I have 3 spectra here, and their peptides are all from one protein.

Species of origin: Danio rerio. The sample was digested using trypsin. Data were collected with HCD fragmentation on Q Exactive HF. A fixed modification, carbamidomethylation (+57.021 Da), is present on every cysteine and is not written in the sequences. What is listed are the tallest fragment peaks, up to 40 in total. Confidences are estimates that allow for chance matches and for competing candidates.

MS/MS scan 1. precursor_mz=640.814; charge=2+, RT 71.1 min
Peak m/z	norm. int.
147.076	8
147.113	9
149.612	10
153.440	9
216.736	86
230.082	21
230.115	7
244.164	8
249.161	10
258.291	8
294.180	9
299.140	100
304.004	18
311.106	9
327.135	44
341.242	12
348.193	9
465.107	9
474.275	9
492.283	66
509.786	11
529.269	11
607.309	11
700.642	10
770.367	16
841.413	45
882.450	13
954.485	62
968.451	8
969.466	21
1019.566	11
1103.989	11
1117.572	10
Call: YYLAYDPTFK
Confidence in the match: 0.99
Fragment ions: 299.140 is a2+, 492.283 is y4+, 954.485 is y8+, 841.413 is y7+, 327.135 is b2+, 770.367 is y6+, 607.309 is y5+, 1117.572 is y9+, 294.180 is y2+, 348.193 is internal YLA, 474.275 is y4-H2O+, 147.113 is y1+

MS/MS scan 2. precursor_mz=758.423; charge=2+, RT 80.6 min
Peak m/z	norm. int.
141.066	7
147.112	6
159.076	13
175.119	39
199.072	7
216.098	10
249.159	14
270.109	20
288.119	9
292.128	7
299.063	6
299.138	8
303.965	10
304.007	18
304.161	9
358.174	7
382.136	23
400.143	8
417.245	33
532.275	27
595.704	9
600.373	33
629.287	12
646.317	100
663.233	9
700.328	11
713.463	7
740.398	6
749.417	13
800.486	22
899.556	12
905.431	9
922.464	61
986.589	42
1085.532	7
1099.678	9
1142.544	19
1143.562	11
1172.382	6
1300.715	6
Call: QSNSLSVSLPSLGVK
Confidence in the match: 0.99
Fragment ions: 986.589 is y10+, 600.373 is y6+, 800.486 is y8+, 749.417 is prec-H2O++, 899.556 is y9+, 216.098 is b2+, 1099.678 is y11+, 400.143 is b4-NH3+, 713.463 is y7+, 199.072 is b2-NH3+, 147.112 is y1+

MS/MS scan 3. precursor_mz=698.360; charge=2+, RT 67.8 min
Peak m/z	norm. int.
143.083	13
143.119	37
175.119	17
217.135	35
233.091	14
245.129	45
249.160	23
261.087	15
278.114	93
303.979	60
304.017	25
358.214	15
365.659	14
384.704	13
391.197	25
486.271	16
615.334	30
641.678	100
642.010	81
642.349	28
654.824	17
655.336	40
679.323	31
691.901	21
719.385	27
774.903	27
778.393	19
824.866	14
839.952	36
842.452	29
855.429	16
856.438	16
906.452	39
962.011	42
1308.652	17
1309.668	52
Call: YNIVQVPM[Oxidation]M[Oxidation]LR
Confidence in the match: 0.99
Fragment ions: 278.114 is b2+, 906.452 is y7+, 679.323 is y5+, 842.452 is y7-CH4SO+, 391.197 is b3+, 778.393 is y6+, 175.119 is y1+, 261.087 is b2-NH3+

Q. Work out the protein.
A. Serpin peptidase inhibitor, clade A (Alpha-1 antiproteinase, antitrypsin), member 10a precursor (serpina10a, A4IG87).

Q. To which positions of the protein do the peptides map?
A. YNIVQVPMMLR (210-220), YYLAYDPTFK (224-233), QSNSLSVSLPSLGVK (293-307).

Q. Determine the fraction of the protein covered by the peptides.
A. Residue count: 36 covered of 391 total (9%).